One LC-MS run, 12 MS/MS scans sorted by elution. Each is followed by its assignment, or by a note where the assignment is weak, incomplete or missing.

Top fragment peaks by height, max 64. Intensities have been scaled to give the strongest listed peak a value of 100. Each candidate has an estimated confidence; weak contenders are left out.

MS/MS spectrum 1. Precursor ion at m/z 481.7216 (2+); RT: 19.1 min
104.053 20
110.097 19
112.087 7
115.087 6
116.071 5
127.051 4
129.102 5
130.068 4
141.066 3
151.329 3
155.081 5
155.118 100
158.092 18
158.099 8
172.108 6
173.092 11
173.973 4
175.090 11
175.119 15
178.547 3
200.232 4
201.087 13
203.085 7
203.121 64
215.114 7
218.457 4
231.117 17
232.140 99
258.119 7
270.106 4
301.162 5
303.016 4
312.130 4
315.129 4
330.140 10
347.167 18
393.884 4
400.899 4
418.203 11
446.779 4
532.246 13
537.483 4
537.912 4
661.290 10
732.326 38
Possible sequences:
- VMAENAN[Deamidated]GR [secure, 99%]
Species: Brugia malayi
Identified fragments: {"immonium M": 104.053, "immonium R-17": 112.087, "y1-17": 158.092, "int AE-28": 173.092, "int MA-28": 175.090, "y1": 175.119, "int AE": 201.087, "int MA": 203.085, "a2": 203.121, "y2-17": 215.114, "b2": 231.117, "y2": 232.140, "int AEN": 315.129, "y3-17": 330.140, "y3": 347.167, "y4": 418.203, "y5": 532.246, "y6": 661.290, "y7": 732.326}

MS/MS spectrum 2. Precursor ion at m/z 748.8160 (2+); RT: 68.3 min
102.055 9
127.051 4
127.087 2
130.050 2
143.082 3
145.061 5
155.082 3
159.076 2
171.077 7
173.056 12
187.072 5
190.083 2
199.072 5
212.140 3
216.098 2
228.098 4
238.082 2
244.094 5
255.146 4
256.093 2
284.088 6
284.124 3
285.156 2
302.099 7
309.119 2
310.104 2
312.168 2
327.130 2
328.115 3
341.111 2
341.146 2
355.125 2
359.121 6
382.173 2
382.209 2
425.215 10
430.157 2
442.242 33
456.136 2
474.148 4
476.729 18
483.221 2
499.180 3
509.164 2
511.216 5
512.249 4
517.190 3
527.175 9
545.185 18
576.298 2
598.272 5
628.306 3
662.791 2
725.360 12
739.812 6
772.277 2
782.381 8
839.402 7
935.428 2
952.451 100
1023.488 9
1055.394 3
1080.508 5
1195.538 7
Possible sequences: no reliable match

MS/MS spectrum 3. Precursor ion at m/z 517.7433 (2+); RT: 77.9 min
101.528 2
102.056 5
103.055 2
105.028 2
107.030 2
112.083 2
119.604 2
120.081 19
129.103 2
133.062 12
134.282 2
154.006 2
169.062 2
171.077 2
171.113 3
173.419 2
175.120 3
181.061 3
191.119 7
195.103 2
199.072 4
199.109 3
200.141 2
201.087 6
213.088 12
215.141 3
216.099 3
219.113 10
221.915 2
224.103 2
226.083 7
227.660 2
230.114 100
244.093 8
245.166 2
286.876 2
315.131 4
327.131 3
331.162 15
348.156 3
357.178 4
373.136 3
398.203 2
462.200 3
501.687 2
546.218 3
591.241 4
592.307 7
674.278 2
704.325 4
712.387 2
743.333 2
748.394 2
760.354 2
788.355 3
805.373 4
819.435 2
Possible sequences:
- FAENEITPN [secure, 99%]
Species: Brugia malayi
Identified fragments: {"immonium E": 102.056, "immonium F": 120.081, "y1": 133.062, "int TP-28": 171.113, "a2": 191.119, "int TP": 199.109, "int AE": 201.087, "y2-17": 213.088, "int IT": 215.141, "int EN-28": 216.099, "b2": 219.113, "int EN-18": 226.083, "y2": 230.114, "int EN": 244.093, "int AEN": 315.131, "y3": 331.162, "b3": 348.156, "int NEI": 357.178, "int ENE": 373.136, "b4": 462.200, "b5": 591.241, "b6": 704.325, "b7-17": 788.355, "b7": 805.373}

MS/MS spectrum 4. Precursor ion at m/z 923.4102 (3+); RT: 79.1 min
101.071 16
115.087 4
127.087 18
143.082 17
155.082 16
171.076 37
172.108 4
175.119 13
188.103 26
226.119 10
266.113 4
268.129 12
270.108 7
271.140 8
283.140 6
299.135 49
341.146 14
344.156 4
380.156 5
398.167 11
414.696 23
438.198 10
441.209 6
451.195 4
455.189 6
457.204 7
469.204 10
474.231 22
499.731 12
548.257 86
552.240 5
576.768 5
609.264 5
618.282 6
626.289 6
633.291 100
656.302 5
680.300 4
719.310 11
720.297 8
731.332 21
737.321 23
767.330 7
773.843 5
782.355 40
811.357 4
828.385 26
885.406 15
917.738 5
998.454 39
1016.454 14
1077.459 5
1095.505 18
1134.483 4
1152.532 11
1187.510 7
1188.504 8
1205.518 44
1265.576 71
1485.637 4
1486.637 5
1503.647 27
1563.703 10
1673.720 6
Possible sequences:
- GPQGPDGQPGADGAP[Oxidation]GQP[Oxidation]GPP[Oxidation]GPP[Oxidation]GSP[Oxidation]GER [favoured, 70%]
Identified fragments: {"immonium Q": 101.071, "a2": 127.087, "int P[Oxidation]G-28": 143.082, "b2": 155.082, "int P[Oxidation]G": 171.076, "y1": 175.119, "int PQ": 226.119, "b3-17": 266.113, "int P[Oxidation]GP": 268.129, "int GPD": 270.108, "b3": 283.140, "int P[Oxidation]GQ": 299.135, "int PGAD": 341.146, "y3-17": 344.156, "int QGPD": 398.167, "y8^2": 414.696, "int P[Oxidation]GPP[Oxidation]G": 438.198, "y4-17": 457.204, "int P[Oxidation]GQP[Oxidation]G": 469.204, "y4": 474.231, "y10^2": 499.731, "y11^2": 548.257, "b6": 552.240, "y12^2": 576.768, "b7": 609.264, "y6": 618.282, "y13^2": 633.291, "b8-18": 719.310, "b8-17": 720.297, "y7": 731.332, "b8": 737.321, "y16-17^2": 773.843, "y16^2": 782.355, "y8-17": 811.357, "y8": 828.385, "y9": 885.406, "precursor-17^3": 917.738, "y10": 998.454, "y22^2": 1016.454, "b12": 1077.459, "y11": 1095.505, "b13": 1134.483, "y12": 1152.532, "b14-18": 1187.510, "b14-18+i": 1188.504, "b14": 1205.518, "y13": 1265.576, "b17-18": 1485.637, "b17-18+i": 1486.637, "b17": 1503.647, "y16": 1563.703, "b19": 1673.720}

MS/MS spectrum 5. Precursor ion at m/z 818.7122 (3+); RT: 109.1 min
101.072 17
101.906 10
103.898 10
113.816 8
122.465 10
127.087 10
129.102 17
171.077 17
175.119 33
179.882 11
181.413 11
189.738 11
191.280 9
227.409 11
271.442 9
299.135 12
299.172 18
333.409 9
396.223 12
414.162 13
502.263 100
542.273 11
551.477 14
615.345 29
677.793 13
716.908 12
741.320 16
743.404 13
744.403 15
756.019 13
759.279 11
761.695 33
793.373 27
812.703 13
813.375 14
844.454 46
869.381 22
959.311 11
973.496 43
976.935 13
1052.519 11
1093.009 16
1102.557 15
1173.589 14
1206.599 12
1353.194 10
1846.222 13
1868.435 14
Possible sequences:
- DGPP[Oxidation]GKP[Oxidation]GMP[Oxidation]GQDAQETQLPTER [outside chance, 35%]
Identified fragments: {"immonium Q": 101.072, "int P[Oxidation]G": 171.077, "y1": 175.119, "int P[Oxidation]GQ": 299.135, "y5-18^2": 299.172, "int PP[Oxidation]GK": 396.223, "int P[Oxidation]GQD": 414.162, "y4": 502.263, "y9-18^2": 542.273, "y5": 615.345, "b15^2": 741.320, "y6": 743.404, "y14^2": 793.373, "precursor-18^3": 812.703, "y7": 844.454, "b9": 869.381, "y8": 973.496, "b19^2": 976.935, "y20^2": 1093.009}

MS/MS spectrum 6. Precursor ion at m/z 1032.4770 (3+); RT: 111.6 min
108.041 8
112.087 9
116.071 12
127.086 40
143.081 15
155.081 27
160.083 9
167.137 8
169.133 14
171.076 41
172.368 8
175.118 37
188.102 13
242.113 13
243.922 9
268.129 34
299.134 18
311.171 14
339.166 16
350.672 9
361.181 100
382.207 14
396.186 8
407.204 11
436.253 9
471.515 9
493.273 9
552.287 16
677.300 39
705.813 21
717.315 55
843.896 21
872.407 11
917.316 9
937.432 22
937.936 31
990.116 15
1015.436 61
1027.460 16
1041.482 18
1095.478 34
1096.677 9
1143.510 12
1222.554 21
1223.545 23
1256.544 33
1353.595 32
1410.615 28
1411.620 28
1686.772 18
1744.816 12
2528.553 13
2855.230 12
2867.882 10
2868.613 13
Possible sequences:
- AGP[Oxidation]PGRP[Oxidation]GNSGNAGPP[Oxidation]GPVGPP[Oxidation]GAP[Oxidation]GQP[Oxidation]GADGER [outside chance, 30%]
Identified fragments: {"immonium R-17": 112.087, "int PG-28": 127.086, "int GP[Oxidation]-28": 143.081, "int PG": 155.081, "int GP[Oxidation]": 171.076, "y1": 175.118, "b3": 242.113, "int GP[Oxidation]P": 268.129, "int P[Oxidation]GQ": 299.134, "a4": 311.171, "b4": 339.166, "y3": 361.181, "b5": 396.186, "b6": 552.287, "y14^2": 677.300, "y15^2": 705.813, "y7": 717.315, "y20^2": 937.432, "y20^2+i": 937.936, "y10": 1015.436, "y12": 1143.510, "b14": 1222.554, "y13": 1256.544, "y14": 1353.595, "y15": 1410.615, "y15+i": 1411.620}

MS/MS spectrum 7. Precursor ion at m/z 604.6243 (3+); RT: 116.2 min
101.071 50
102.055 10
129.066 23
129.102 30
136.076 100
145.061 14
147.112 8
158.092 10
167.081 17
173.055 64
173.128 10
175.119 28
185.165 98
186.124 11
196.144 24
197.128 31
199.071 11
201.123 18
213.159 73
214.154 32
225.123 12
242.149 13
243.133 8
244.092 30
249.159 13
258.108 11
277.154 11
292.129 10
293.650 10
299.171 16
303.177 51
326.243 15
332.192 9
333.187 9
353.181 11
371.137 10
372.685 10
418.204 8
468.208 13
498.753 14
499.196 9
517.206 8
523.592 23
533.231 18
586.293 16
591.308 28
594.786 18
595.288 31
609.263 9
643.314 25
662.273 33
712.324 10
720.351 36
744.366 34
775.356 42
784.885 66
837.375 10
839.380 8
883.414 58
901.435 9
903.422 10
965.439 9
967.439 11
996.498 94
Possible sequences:
- DGAP[Oxidation]GKPGSDGITGPQGER [outside chance, 20%]
- DGAPGKP[Oxidation]GSDGITGPQGER [outside chance, 20%]
Identified fragments, taking the likeliest candidate: {"immonium Q": 101.071, "immonium E": 102.055, "a2": 145.061, "y1-17": 158.092, "b2": 173.055, "y1": 175.119, "b3": 244.092, "y5^2": 293.650, "y7^2": 372.685, "y16^3": 523.592, "y5": 586.293, "y6": 643.314, "y7": 744.366, "y16^2": 784.885}

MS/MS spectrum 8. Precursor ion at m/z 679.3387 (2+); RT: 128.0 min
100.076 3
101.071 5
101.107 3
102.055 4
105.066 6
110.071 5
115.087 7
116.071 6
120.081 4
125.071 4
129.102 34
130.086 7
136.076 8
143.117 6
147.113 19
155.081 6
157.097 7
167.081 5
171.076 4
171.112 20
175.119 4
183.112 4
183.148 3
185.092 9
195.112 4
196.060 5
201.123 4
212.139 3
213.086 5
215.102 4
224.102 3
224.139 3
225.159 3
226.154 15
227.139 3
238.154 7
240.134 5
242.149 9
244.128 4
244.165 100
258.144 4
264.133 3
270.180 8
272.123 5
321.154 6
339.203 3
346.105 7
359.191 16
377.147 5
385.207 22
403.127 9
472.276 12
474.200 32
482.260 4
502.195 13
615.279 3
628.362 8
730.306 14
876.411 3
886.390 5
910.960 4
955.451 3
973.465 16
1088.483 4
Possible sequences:
- LGVDPPC[Trioxidation]GVLDPK [probable, 85%]
Identified fragments: {"immonium K": 101.107, "y1-18": 129.102, "y1-17": 130.086, "a2": 143.117, "y1": 147.113, "int GV": 157.097, "b2": 171.112, "int DP-28": 185.092, "int PP": 195.112, "int DP": 213.086, "int VD": 215.102, "y2-18": 226.154, "y2-17": 227.139, "y2": 244.165, "b3": 270.180, "int GVD": 272.123, "int PPC[Trioxidation]": 346.105, "y3": 359.191, "b4": 385.207, "int PPC[Trioxidation]G": 403.127, "y4": 472.276, "b5": 482.260, "int PPC[Trioxidation]GV": 502.195, "int PPC[Trioxidation]GVL": 615.279, "y6": 628.362, "b7": 730.306, "y8": 876.411, "b9": 886.390, "y9-18": 955.451, "y9": 973.465, "y10": 1088.483}

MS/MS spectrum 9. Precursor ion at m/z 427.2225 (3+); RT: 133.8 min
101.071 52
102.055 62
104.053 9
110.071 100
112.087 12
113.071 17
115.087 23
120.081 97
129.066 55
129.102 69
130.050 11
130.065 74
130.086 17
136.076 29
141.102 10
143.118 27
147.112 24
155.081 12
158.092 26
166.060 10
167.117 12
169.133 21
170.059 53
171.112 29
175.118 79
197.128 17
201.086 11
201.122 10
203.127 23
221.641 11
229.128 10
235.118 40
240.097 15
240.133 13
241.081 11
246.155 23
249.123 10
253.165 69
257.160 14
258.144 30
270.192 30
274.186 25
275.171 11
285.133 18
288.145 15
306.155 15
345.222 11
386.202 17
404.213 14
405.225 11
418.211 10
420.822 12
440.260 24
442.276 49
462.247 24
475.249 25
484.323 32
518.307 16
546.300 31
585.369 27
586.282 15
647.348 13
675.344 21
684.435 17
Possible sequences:
- LRFEEQAEQK picked at isotope +2 [secure, 99%]
Species: Brugia malayi
Identified fragments: {"immonium Q": 101.071, "immonium E": 102.055, "immonium R-17": 112.087, "immonium F": 120.081, "y1-18": 129.102, "y1-17": 130.086, "y1": 147.112, "b2-17": 253.165, "y2-18": 257.160, "y2-17": 258.144, "b2": 270.192, "y2": 275.171, "y3-18": 386.202, "y3": 404.213, "y4": 475.249, "a4": 518.307, "b4": 546.300, "y5-17": 586.282, "a5": 647.348, "b5": 675.344}

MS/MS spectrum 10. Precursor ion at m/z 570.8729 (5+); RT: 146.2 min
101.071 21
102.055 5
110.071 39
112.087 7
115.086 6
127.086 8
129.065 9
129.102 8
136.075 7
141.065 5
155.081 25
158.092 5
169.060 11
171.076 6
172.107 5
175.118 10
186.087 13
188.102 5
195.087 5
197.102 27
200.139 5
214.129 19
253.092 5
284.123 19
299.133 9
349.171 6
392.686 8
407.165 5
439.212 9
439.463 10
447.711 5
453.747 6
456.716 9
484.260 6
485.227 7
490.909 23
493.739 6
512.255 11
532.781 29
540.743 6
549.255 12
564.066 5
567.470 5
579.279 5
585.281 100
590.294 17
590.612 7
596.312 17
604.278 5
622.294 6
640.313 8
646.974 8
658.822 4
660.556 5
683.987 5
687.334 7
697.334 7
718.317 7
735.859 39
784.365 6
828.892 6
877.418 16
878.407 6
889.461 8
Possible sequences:
- GRP[Oxidation]GQQGSQGQPGEPGHDGTPGRP[Oxidation]GPPGR [outside chance, 35%]
- GRP[Oxidation]GQQGSQGQPGEPGHDGTPGRPGPP[Oxidation]GR [outside chance, 35%]
Identified fragments, taking the likeliest candidate: {"immonium Q": 101.071, "immonium E": 102.055, "immonium H": 110.071, "immonium R-17": 112.087, "int PG-28": 127.086, "int PG": 155.081, "y1-17": 158.092, "int P[Oxidation]G": 171.076, "y1": 175.118, "int GQ": 186.087, "int GH": 195.087, "b2-17": 197.102, "b2": 214.129, "int HD": 253.092, "int PGE": 284.123, "int P[Oxidation]GQ": 299.133, "b7^2": 349.171, "b8^2": 392.686, "int PGHD": 407.165, "b9-18^2": 447.711, "y9^2": 453.747, "b9^2": 456.716, "a5": 484.260, "b10^2": 485.227, "y15^3": 490.909, "b5": 512.255, "y11^2": 532.781, "b11-17^2": 540.743, "b11^2": 549.255, "precursor-17^5": 567.470, "y18^3": 585.281, "y12^2": 590.294, "y6": 596.312, "b6": 640.313, "y20^3": 646.974, "y13^2": 658.822, "y14^2": 687.334, "b7": 697.334, "y15^2": 735.859, "b8": 784.365, "y17^2": 828.892, "y18^2": 877.418, "y9-17": 889.461}

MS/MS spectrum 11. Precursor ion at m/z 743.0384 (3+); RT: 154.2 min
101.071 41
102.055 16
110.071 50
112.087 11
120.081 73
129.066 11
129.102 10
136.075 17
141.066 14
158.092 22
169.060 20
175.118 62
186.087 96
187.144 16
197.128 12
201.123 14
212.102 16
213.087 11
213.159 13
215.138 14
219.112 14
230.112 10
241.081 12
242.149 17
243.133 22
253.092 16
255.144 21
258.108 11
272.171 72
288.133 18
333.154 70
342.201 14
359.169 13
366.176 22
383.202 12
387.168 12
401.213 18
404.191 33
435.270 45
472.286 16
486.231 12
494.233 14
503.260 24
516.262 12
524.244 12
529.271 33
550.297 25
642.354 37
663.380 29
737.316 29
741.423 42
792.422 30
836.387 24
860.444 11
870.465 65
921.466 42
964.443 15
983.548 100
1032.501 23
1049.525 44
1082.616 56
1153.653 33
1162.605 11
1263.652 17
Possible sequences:
- IDHQN[Deamidated]QVQTLQEEIDFIR [probable, 85%]
- IDHQNQ[Deamidated]VQTLQEEIDFIR [outside chance, 15%]
Identified fragments, taking the likeliest candidate: {"immonium Q": 101.071, "immonium E": 102.055, "immonium H": 110.071, "immonium R-17": 112.087, "immonium F": 120.081, "y1-17": 158.092, "y1": 175.118, "a2": 201.123, "b3": 366.176, "y3": 435.270, "b4": 494.233, "y8-18^2": 516.262, "b9-18^2": 524.244, "y4": 550.297, "y5": 663.380, "b6": 737.316, "y6": 792.422, "b7": 836.387, "y7": 921.466, "b8": 964.443, "y8-17": 1032.501, "y8": 1049.525, "y9": 1162.605, "y10": 1263.652}

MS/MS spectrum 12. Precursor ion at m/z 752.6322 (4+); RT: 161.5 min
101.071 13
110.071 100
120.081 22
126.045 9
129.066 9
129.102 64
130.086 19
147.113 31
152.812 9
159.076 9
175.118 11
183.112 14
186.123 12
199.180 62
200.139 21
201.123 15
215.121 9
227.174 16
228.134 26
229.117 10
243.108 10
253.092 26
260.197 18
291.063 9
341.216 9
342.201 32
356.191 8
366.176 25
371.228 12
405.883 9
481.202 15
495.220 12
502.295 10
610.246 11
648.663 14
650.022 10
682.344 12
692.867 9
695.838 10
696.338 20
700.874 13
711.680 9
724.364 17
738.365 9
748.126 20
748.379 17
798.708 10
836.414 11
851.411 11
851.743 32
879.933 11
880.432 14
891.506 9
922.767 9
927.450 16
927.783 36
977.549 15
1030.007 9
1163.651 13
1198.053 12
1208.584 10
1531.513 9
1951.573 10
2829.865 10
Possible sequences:
- IIDLHDEIN[Deamidated]GKDQDNDRLSAEINQLK [probable, 85%]
Identified fragments: {"immonium Q": 101.071, "immonium H": 110.071, "y1-18": 129.102, "y1-17": 130.086, "y1": 147.113, "int SA": 159.076, "int LS-18": 183.112, "int GK": 186.123, "a2": 199.180, "int IN-28": 200.139, "int LS": 201.123, "b2": 227.174, "int IN": 228.134, "int ID": 229.117, "int NQ": 243.108, "int HD": 253.092, "y2": 260.197, "b3": 342.201, "int INQ": 356.191, "int DLH": 366.176, "y3-17": 371.228, "int DLHD": 481.202, "int LHDE": 495.220, "y4": 502.295, "y17^3": 648.663, "y12^2": 700.874, "precursor-18^4": 748.126, "precursor-17^4": 748.379, "b7": 836.414, "y22^3": 851.743, "y15^2": 879.933, "y15^2+i": 880.432, "y24^3": 927.783, "y18^2": 1030.007, "y21^2": 1208.584}

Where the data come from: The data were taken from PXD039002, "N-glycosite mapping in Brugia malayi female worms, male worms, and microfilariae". Material from Brugia malayi was analysed. Sample conditions: material: whole worms; time: adult male; treatment: PNGase F deglycosylation in 18O water; extract: total tryptic peptides (no enrichment). Digest: trypsin. Recorded on Q Exactive.